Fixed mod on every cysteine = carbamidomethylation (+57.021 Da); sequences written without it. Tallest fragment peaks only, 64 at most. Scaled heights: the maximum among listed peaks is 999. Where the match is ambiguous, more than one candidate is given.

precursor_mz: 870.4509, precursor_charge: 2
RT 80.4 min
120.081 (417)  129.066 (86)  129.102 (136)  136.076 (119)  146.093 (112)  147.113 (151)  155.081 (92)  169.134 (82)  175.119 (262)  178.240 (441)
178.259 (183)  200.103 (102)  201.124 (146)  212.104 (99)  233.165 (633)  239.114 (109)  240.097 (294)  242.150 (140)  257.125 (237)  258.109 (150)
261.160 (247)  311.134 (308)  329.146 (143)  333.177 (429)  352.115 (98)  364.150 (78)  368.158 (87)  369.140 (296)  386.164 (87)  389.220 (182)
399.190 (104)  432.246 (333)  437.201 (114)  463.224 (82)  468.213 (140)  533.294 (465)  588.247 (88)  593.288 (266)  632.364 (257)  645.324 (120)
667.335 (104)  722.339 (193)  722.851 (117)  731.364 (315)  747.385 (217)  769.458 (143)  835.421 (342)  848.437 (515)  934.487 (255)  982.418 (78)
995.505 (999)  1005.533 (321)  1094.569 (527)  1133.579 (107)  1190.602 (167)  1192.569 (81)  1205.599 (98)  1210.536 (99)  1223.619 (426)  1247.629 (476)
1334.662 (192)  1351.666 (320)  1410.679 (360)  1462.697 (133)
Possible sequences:
1. FLQQEVFTDVTVGEK, probability 99%
Modified residues: none; Chemical formula: C79H122N18O26; Calculated mass: 1738.8778 Da; Error: +5.4 ppm; Backbone bonds with an ion: 12 of 14; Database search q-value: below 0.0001
Fragment annotation:
y1	147.113
y3	333.177
y4	432.246
y5	533.294
y6	632.364
y7	747.385
y8	848.437
y9	995.505
y10	1094.569
y11	1223.619
y12	1351.666
b2	261.160
b3	389.220
y1-H2O	129.102
y11-H2O	1205.599
y12-NH3	1334.662
y12-H2O^2+	667.335
y13-NH3	1462.697
y13-H2O^2+	731.364
a2	233.165
int VT	201.124
int QE-H2O	240.097
int LQ	242.150
int QQ	257.125
int QE	258.109
int FTD	364.150
F immonium	120.081
Probably mixed in: EAQYGGQAVIEGVMMR (2+), giving y1 175.119, b3 329.146, y3 437.201, y5 593.288, y7 835.421, y8 934.487, y10 1133.579, y11 1190.602, y12 1247.629, y13 1410.679

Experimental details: The biological material was derived from Moorella thermoacetica ATCC 39073. Recorded for this sample: strain: ATCC 39073. Protein digestion was performed with trypsin. The mass spectrometer used was Orbitrap Fusion Lumos, with HCD as the fragmentation method.